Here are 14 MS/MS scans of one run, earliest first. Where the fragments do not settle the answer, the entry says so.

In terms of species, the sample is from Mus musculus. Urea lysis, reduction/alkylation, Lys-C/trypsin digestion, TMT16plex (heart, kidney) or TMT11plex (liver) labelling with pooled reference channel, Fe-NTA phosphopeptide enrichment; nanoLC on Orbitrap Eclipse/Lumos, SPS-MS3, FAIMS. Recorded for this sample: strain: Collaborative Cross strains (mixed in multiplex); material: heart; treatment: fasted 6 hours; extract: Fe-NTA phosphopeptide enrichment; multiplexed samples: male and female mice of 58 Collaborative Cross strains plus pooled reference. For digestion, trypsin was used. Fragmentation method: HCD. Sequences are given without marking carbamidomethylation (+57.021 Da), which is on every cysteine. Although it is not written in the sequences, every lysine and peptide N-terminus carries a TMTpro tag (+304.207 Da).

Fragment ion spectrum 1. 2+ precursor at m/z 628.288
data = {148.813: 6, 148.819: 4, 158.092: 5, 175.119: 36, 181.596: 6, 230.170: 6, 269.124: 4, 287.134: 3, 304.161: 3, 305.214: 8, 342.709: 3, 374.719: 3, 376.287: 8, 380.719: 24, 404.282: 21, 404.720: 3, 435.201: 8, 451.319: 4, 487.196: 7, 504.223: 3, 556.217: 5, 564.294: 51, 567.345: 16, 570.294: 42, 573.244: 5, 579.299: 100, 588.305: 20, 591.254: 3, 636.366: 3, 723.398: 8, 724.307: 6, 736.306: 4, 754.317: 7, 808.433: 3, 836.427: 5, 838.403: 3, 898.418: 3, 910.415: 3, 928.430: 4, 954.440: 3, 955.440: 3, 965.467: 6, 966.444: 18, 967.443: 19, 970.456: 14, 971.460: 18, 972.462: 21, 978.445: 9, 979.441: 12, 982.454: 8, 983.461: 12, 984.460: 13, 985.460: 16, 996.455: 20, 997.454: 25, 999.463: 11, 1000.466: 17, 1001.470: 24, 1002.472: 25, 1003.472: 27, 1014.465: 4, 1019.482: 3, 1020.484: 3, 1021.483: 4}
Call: VYSS[+79.9663]MER
Match confidence: moderate
Also possible: VYS[+79.9663]SMER - very weak
Positional isomers that this scan does not fully resolve.
Explained peaks, assuming the first: 158.092 (y1-NH3), 175.119 (y1), 287.134 (y2-NH3), 304.161 (y2), 305.214 (whole tag), 376.287 (a1), 404.282 (b1), 435.201 (y3), 504.223 (y4-H3PO4), 567.345 (b2), 579.299 (prec-H3PO4++), 591.254 (y5-H3PO4), 636.366 (b3-H2O), 723.398 (b4-H3PO4), 754.317 (y6-H3PO4)

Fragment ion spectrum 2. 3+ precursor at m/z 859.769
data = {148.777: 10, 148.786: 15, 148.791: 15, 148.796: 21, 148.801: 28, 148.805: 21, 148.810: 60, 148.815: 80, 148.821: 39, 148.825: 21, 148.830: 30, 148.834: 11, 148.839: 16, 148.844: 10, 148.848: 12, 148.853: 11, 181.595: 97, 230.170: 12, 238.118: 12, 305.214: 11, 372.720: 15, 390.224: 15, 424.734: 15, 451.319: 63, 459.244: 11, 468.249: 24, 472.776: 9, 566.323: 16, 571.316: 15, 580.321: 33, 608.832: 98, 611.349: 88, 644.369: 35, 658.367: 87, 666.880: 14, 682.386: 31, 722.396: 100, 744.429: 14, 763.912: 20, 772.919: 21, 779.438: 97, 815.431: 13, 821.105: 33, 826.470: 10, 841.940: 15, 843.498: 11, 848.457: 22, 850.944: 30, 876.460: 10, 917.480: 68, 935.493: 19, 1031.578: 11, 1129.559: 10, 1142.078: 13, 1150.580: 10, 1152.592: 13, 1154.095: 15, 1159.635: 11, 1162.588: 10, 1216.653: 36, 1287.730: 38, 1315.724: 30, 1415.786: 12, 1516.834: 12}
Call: RGPEVTSQGVQTSS[+79.9663]PACK
Match confidence: very strong
Also possible: n/a
Explained intensity: 54% | Order taken from the database: R1-E4, S13-S14
Explained peaks: 305.214 (whole tag), 372.720 (b4++), 390.224 (y4++), 424.734 (y5-H3PO4++), 451.319 (y1), 468.249 (y6-H3PO4++), 472.776 (b6++), 571.316 (b8-H2O++), 580.321 (b8++), 608.832 (b9++), 611.349 (y2), 658.367 (b10++), 682.386 (y3), 722.396 (b11++), 744.429 (b4), 763.912 (b12-H2O++), 772.919 (b12++), 779.438 (y4), 826.470 (b5-NH3), 843.498 (b5), 848.457 (y5-H3PO4), 850.944 (b14-H3PO4++), 935.493 (y6-H3PO4), 1031.578 (b7), 1159.635 (b8), 1216.653 (b9), 1287.730 (a10), 1315.724 (b10)

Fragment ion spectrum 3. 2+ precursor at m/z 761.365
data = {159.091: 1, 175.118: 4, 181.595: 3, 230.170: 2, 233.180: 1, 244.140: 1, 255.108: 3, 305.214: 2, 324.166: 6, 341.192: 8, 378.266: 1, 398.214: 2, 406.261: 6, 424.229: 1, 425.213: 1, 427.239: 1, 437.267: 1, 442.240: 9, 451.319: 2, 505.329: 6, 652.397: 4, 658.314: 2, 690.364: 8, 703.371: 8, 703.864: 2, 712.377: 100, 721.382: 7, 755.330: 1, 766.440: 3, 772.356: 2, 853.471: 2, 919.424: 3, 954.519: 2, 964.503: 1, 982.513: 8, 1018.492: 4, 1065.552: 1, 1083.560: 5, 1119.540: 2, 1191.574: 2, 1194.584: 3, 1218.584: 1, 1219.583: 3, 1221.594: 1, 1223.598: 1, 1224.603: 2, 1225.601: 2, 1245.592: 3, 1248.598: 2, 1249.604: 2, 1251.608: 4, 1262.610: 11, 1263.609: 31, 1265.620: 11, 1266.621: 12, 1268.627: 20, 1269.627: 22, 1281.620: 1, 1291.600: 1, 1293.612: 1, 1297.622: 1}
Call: TVFNSETPS[+79.9663]R
Match confidence: very strong
Also possible: n/a
Explained intensity: 48% | Order taken from the database: P8-S9
Explained peaks: 175.118 (y1), 244.140 (y2-H3PO4), 305.214 (whole tag), 341.192 (y3-H3PO4), 378.266 (a1), 406.261 (b1), 442.240 (y4-H3PO4), 505.329 (b2), 652.397 (b3), 658.314 (y6-H3PO4), 712.377 (prec-H3PO4++), 766.440 (b4), 772.356 (y7-H3PO4), 853.471 (b5), 919.424 (y8-H3PO4), 954.519 (a6), 964.503 (b6-H2O), 982.513 (b6), 1018.492 (y9-H3PO4), 1065.552 (b7-H2O), 1083.560 (b7)

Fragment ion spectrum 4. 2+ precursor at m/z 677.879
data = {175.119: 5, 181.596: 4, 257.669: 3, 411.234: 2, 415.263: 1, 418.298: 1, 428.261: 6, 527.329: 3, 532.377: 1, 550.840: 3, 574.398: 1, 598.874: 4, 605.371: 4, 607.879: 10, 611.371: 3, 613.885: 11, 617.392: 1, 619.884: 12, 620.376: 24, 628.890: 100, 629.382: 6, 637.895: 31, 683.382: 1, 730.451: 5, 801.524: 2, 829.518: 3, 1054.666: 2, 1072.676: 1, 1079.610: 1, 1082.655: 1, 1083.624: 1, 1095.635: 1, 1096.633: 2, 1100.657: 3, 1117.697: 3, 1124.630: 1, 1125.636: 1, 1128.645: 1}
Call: LRSS[+79.9663]VPGVR
Match confidence: weak
Also possible: LRS[+79.9663]SVPGVR - weak
Positional isomers that this scan does not fully resolve.
Explained peaks, assuming the first: 175.119 (y1), 411.234 (y4-NH3), 415.263 (b5-H3PO4++), 418.298 (b1), 428.261 (y4), 527.329 (y5), 574.398 (b2), 628.890 (prec-H3PO4++), 683.382 (y7-H3PO4), 730.451 (b4-H3PO4), 829.518 (b5-H3PO4), 1082.655 (b8-H3PO4)

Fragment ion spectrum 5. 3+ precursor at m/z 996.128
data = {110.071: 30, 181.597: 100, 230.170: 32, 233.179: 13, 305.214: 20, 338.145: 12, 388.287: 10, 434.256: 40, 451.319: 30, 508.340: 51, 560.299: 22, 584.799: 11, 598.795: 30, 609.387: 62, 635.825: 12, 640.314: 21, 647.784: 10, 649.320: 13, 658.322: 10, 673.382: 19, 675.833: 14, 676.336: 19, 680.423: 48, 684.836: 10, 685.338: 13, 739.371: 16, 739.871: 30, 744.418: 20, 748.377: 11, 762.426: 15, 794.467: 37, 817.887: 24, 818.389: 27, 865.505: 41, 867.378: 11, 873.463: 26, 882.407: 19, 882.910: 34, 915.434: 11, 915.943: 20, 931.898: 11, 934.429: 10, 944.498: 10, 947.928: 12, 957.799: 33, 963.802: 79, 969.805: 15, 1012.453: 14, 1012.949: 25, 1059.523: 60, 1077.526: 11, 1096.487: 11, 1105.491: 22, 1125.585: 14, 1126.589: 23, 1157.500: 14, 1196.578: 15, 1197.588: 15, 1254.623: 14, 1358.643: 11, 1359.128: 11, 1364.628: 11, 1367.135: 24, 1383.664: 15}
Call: EGS[+79.9663]LAEADHTAHEEMEANATGK
Match confidence: very strong
Also possible: n/a
Explained intensity: 60% | Order taken from the database: G2-D8, T10-H12, M15-E16
Explained peaks: 110.071 (immonium H), 305.214 (whole tag), 338.145 (internal AHE), 434.256 (b1), 451.319 (y1), 508.340 (y2), 560.299 (b3-H3PO4), 598.795 (b9-H3PO4++), 609.387 (y3), 647.784 (b9++), 649.320 (b10-H3PO4++), 673.382 (b4-H3PO4), 680.423 (y4), 684.836 (b11-H3PO4++), 685.338 (b11-H3PO4++ 13C), 744.418 (b5-H3PO4), 794.467 (y5), 817.887 (b13-H3PO4++), 818.389 (b13-H3PO4++ 13C), 865.505 (y6), 873.463 (b6-H3PO4), 882.407 (b14-H3PO4++), 882.910 (b14-H3PO4++ 13C), 915.434 (y14++), 915.943 (y14++ 13C), 944.498 (b7-H3PO4), 947.928 (b15-H3PO4++), 1012.453 (b16-H3PO4++), 1012.949 (b16-H3PO4++ 13C), 1059.523 (b8-H3PO4), 1125.585 (y8), 1157.500 (b8), 1196.578 (b9-H3PO4), 1197.588 (b9-H3PO4 13C), 1254.623 (y9), 1383.664 (y10)

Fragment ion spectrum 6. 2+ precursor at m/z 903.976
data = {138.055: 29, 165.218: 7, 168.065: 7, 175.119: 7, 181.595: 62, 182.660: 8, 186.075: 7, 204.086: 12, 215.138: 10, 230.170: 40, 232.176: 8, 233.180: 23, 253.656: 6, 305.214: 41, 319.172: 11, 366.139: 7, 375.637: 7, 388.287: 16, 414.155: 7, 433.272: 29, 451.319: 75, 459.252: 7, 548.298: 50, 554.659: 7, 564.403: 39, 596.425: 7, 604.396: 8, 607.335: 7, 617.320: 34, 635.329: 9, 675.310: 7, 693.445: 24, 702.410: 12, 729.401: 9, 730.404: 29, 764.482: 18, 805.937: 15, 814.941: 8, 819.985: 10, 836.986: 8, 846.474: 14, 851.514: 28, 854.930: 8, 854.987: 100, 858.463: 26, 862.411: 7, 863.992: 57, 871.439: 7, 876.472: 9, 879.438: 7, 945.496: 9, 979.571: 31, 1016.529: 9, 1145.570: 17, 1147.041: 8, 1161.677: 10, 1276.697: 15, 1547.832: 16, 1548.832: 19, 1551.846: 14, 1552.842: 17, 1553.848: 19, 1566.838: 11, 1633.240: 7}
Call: QDS[+79.9663]IQSAELK
Match confidence: very strong
Also possible: n/a
Explained intensity: 49% | Order taken from the database: S3-I4
Explained peaks: 305.214 (whole tag), 433.272 (b1), 451.319 (y1), 548.298 (b2), 564.403 (y2), 617.320 (b3-H3PO4), 693.445 (y3), 730.404 (b4-H3PO4), 764.482 (y4), 851.514 (y5), 854.987 (prec-H3PO4++), 858.463 (b5-H3PO4), 945.496 (b6-H3PO4), 979.571 (y6), 1016.529 (b7-H3PO4), 1145.570 (b8-H3PO4), 1161.677 (y8-H3PO4), 1276.697 (y9-H3PO4)

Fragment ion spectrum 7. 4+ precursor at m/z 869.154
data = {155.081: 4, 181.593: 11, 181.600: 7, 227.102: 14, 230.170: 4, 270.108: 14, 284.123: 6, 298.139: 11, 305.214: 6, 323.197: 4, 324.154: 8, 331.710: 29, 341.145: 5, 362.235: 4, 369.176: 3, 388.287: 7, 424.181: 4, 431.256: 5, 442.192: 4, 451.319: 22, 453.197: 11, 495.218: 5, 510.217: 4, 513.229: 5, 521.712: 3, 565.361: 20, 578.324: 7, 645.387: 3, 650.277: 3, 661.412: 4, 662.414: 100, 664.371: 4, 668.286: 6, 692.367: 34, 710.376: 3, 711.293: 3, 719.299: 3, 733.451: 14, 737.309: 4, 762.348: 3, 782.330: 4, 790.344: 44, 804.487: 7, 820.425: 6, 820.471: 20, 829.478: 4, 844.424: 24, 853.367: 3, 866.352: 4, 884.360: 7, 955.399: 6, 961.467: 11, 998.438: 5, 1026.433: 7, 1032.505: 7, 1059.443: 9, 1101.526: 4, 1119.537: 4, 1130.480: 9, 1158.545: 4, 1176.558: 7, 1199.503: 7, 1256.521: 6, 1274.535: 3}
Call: GS[+79.9663]FNPGDASGPEAAGSPPEEGGTSEAAPNK
Match confidence: strong
Also possible: n/a
Explained intensity: 76% | Order taken from the database: S2-N4, P5-D7, S9-G10, P11-S16, P17-E25
Explained peaks: 155.081 (internal PG), 227.102 (internal PE), 270.108 (internal PGD), 284.123 (internal GPE), 298.139 (internal PEA), 305.214 (whole tag), 323.197 (y3-NH3++), 324.154 (internal PPE), 331.710 (y3++), 341.145 (internal PGDA), 362.235 (b1), 369.176 (internal PEAA), 431.256 (b2-H3PO4), 451.319 (y1), 453.197 (internal PPEE), 510.217 (internal PPEEG), 513.229 (internal PEAAGS), 565.361 (y2), 578.324 (b3-H3PO4), 645.387 (y3-NH3), 662.414 (y3), 692.367 (b4-H3PO4), 733.451 (y4), 762.348 (a4), 790.344 (b4), 804.487 (y5), 844.424 (y14++), 961.467 (b7-H3PO4), 1032.505 (b8-H3PO4), 1059.443 (b7), 1119.537 (b9-H3PO4), 1130.480 (b8), 1176.558 (b10-H3PO4), 1199.503 (b9-H2O), 1256.521 (b10-H2O), 1274.535 (b10)

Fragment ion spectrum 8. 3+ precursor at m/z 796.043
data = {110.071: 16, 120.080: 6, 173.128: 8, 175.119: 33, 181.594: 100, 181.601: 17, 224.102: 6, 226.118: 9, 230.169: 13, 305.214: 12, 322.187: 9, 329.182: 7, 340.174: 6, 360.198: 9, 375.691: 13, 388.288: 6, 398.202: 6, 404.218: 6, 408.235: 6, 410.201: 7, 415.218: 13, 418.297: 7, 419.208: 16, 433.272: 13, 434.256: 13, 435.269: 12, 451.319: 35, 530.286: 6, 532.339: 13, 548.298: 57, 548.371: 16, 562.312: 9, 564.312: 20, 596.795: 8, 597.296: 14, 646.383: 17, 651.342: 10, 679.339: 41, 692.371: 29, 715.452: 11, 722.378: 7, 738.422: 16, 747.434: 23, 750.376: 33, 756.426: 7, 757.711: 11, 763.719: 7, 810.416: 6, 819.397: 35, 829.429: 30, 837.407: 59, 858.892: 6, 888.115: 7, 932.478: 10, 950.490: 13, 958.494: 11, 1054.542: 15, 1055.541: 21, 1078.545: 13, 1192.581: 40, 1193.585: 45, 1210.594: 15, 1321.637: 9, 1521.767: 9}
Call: ENMASLQSS[+79.9663]PQHQELFR
Match confidence: strong
Also possible: ENMASLQS[+79.9663]SPQHQELFR - very weak
Positional isomers that this scan does not fully resolve.
Explained intensity: 47% | Order taken from the database: S8-S9, P10-Q11
Explained peaks, assuming the first: 110.071 (immonium H), 120.080 (immonium F), 175.119 (y1), 226.118 (internal PQ), 305.214 (whole tag), 322.187 (y2), 329.182 (internal SLQ), 415.218 (y6++), 434.256 (b1), 435.269 (y3), 530.286 (b2-H2O), 548.298 (b2), 564.312 (y4), 651.342 (a3), 679.339 (b3), 692.371 (y5), 722.378 (a4), 750.376 (b4), 819.397 (b5-H2O), 829.429 (y6), 837.407 (b5), 932.478 (b6-H2O), 950.490 (b6), 1054.542 (y8), 1078.545 (b7), 1210.594 (y10-H3PO4)

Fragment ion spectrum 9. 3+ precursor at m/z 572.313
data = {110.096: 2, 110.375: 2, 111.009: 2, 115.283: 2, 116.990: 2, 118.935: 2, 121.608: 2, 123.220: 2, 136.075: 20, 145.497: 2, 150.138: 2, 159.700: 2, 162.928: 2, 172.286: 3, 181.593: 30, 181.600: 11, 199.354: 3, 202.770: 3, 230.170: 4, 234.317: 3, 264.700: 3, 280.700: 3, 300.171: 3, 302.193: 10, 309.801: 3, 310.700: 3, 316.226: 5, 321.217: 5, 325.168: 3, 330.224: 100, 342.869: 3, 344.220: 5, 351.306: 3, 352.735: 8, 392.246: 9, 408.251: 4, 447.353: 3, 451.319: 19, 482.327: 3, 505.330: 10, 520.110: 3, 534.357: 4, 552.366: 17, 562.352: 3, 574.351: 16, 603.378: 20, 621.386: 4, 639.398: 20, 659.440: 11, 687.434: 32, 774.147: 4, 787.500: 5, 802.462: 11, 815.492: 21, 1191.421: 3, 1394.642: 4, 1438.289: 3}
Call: SLS[+79.9663]LQYSTK
Match confidence: very strong
Also possible: n/a
Explained intensity: 38% | Order taken from the database: S3-Q5
Explained peaks: 136.075 (immonium Y), 392.246 (b1), 451.319 (y1), 505.330 (b2), 534.357 (y2-H2O), 552.366 (y2), 574.351 (b3-H3PO4), 621.386 (y3-H2O), 639.398 (y3), 687.434 (b4-H3PO4), 802.462 (y4), 815.492 (b5-H3PO4)

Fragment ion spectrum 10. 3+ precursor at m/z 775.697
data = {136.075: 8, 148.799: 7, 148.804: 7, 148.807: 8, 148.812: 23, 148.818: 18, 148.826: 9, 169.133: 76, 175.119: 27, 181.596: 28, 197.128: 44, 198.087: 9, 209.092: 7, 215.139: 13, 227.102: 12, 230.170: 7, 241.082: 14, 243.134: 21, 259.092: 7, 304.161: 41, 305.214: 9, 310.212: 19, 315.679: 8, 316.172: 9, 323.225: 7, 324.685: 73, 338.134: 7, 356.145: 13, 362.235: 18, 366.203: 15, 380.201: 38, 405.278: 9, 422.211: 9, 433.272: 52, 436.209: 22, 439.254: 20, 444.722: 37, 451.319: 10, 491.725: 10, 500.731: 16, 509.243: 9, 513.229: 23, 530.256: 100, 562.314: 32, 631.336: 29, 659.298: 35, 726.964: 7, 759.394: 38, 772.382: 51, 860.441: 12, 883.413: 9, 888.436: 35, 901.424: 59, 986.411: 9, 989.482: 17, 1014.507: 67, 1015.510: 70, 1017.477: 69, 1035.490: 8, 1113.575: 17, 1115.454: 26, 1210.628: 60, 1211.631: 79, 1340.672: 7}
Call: GAES[+79.9663]QEEPVLELEPEER
Match confidence: very strong
Also possible: n/a
Explained intensity: 73% | Order taken from the database: S4-E6, P14-E15
Explained peaks: 169.133 (internal PV-CO), 175.119 (y1), 197.128 (internal PV), 209.092 (internal EP-H2O), 215.139 (internal LE-CO), 227.102 (internal EP), 241.082 (internal EE-H2O), 243.134 (internal LE), 259.092 (internal EE), 304.161 (y2), 305.214 (whole tag), 310.212 (internal PVL), 338.134 (internal EEP-H2O), 356.145 (internal EEP), 362.235 (b1), 405.278 (a2), 433.272 (b2), 439.254 (internal EPVL), 513.229 (y4-NH3), 530.256 (y4), 562.314 (b3), 631.336 (b4-H3PO4), 659.298 (y5), 759.394 (b5-H3PO4), 772.382 (y6), 883.413 (y7-H2O), 888.436 (b6-H3PO4), 901.424 (y7), 986.411 (b6), 1014.507 (y8), 1015.510 (y8 13C), 1017.477 (b7-H3PO4), 1113.575 (y9), 1115.454 (b7), 1210.628 (y10), 1211.631 (y10 13C)

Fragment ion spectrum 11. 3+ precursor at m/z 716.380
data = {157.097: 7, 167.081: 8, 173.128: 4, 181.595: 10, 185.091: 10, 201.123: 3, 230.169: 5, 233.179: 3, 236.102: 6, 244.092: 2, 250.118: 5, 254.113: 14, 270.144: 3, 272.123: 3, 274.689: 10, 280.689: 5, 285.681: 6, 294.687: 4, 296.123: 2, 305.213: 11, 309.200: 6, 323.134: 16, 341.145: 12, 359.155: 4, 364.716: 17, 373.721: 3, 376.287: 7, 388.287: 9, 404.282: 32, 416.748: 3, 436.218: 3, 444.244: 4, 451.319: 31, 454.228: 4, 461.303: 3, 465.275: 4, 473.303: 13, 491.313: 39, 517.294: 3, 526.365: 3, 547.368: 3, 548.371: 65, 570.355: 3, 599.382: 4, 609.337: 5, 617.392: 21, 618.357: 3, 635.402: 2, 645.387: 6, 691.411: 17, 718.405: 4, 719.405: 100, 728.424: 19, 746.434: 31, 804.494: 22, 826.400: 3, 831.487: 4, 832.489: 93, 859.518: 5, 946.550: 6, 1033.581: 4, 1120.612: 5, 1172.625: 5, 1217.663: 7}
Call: VSPMLPSSSLES[+79.9663]PK
Match confidence: very strong
Also possible: n/a
Explained intensity: 77% | Order taken from the database: P3-M4, P6-S12
Explained peaks: 157.097 (internal SP-CO), 167.081 (internal SP-H2O), 173.128 (internal SL-CO), 185.091 (internal SP), 201.123 (internal SL), 254.113 (internal PSS-H2O), 272.123 (internal PSS), 274.689 (y2++), 305.213 (whole tag), 309.200 (y3-H3PO4++), 359.155 (internal PSSS), 373.721 (y4-H3PO4++), 376.287 (a1), 404.282 (b1), 451.319 (y1), 473.303 (b2-H2O), 491.313 (b2), 517.294 (y7-H3PO4++), 548.371 (y2), 570.355 (b3-H2O), 609.337 (y9-H3PO4++), 617.392 (y3-H3PO4), 691.411 (a4), 719.405 (b4), 746.434 (y4-H3PO4), 804.494 (a5), 826.400 (y4-H2O), 832.489 (b5), 859.518 (y5-H3PO4), 946.550 (y6-H3PO4), 1033.581 (y7-H3PO4), 1120.612 (y8-H3PO4), 1172.625 (b9-H2O), 1217.663 (y9-H3PO4)

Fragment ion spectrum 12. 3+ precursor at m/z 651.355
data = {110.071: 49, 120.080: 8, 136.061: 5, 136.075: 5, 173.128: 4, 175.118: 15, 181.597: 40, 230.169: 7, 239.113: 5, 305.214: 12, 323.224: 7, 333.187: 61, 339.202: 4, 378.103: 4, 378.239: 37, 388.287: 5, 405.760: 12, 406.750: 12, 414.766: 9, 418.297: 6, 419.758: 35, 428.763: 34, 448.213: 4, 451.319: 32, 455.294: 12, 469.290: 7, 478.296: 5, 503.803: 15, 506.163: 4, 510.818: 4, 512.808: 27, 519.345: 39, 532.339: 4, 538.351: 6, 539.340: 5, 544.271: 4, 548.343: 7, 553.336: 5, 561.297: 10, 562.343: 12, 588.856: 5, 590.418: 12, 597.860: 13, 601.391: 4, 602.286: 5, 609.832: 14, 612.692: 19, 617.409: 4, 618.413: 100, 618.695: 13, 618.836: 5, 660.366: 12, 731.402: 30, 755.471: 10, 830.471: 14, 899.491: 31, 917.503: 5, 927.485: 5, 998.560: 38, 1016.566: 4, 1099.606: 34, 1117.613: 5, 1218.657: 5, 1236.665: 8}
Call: TLVHTVS[+79.9663]VAVIDGTR
Match confidence: weak
Also possible: TLVHT[+79.9663]VSVAVIDGTR - weak
Positional isomers that this scan does not fully resolve.
Explained peaks, assuming the first: 110.071 (immonium H), 175.118 (y1), 239.113 (internal HT), 305.214 (whole tag), 333.187 (y3), 378.239 (b4++), 419.758 (b5-H2O++), 428.763 (b5++), 448.213 (y4), 469.290 (b6-H2O++), 478.296 (b6++), 512.808 (b7-H3PO4++), 519.345 (b2), 544.271 (y5-NH3), 561.297 (y5), 562.343 (b8-H3PO4++), 590.418 (a3), 597.860 (b9-H3PO4++), 618.413 (b3), 618.695 (prec-H3PO4+++), 618.836 (y12-H3PO4++), 660.366 (y6), 731.402 (y7), 755.471 (b4), 830.471 (y8), 899.491 (y9-H3PO4), 998.560 (y10-H3PO4), 1099.606 (y11-H3PO4), 1236.665 (y12-H3PO4)

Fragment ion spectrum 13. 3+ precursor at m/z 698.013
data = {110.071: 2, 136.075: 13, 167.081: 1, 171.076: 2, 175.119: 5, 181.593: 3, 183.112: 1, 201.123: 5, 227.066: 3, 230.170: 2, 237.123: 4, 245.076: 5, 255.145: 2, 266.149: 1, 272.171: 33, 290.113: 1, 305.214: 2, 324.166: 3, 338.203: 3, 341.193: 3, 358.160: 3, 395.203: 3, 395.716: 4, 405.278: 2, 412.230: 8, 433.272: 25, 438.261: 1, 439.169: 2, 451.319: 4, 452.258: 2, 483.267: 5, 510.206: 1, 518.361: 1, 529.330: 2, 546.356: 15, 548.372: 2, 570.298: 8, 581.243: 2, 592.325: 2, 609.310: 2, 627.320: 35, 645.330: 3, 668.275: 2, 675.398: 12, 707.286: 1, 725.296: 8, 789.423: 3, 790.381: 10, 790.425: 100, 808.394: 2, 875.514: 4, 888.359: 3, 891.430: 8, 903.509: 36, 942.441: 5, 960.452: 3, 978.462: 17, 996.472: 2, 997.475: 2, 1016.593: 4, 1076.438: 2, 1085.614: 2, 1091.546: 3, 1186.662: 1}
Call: QLEDIISTYGSAAS[+79.9663]PR
Match confidence: very strong
Also possible: n/a
Explained intensity: 86% | Order taken from the database: S7-T8
Explained peaks: 136.075 (immonium Y), 175.119 (y1), 183.112 (internal IS-H2O), 201.123 (internal IS), 227.066 (internal ED-H2O), 245.076 (internal ED), 255.145 (y2-NH3), 272.171 (y2), 305.214 (whole tag), 341.193 (y3-H3PO4), 358.160 (internal LED), 405.278 (a1), 412.230 (y4-H3PO4), 433.272 (b1), 439.169 (y3), 483.267 (y5-H3PO4), 510.206 (y4), 518.361 (a2), 529.330 (b2-NH3), 546.356 (b2), 570.298 (y6-H3PO4), 581.243 (y5), 627.320 (y7-H3PO4), 668.275 (y6), 675.398 (b3), 707.286 (y7-H2O), 725.296 (y7), 790.381 (y8-H3PO4), 790.425 (b4), 875.514 (a5), 888.359 (y8), 891.430 (y9-H3PO4), 903.509 (b5), 978.462 (y10-H3PO4), 1016.593 (b6), 1076.438 (y10), 1085.614 (b7-H2O), 1091.546 (y11-H3PO4), 1186.662 (b8-H2O)

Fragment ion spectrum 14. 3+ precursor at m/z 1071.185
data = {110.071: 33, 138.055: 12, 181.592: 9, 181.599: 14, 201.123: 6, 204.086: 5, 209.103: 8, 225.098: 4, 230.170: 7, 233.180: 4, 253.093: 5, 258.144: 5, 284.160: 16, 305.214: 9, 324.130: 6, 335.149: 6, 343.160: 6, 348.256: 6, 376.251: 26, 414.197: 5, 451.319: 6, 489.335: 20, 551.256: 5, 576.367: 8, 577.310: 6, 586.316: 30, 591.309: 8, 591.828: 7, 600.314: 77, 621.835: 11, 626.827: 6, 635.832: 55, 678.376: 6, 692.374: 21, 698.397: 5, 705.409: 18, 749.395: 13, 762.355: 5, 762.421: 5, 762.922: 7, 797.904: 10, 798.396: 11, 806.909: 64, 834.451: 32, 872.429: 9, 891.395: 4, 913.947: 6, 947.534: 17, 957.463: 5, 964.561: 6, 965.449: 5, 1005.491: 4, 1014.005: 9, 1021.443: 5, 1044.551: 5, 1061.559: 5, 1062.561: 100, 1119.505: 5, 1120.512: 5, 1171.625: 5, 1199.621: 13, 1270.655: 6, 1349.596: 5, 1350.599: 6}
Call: KMES[+79.9663]DLTQLQTEVEEAVQECR
Match confidence: moderate
Also possible: KMESDLT[+79.9663]QLQTEVEEAVQECR - very weak
Positional isomers that this scan does not fully resolve.
Explained peaks, assuming the first: 305.214 (whole tag), 335.149 (y2), 551.256 (y9-H2O++), 698.397 (b7-H3PO4++), 762.355 (y6), 762.421 (b8-H3PO4++), 762.922 (b8-H3PO4++ 13C), 891.395 (y7), 1119.505 (y9), 1120.512 (y9 13C), 1349.596 (y11), 1350.599 (y11 13C)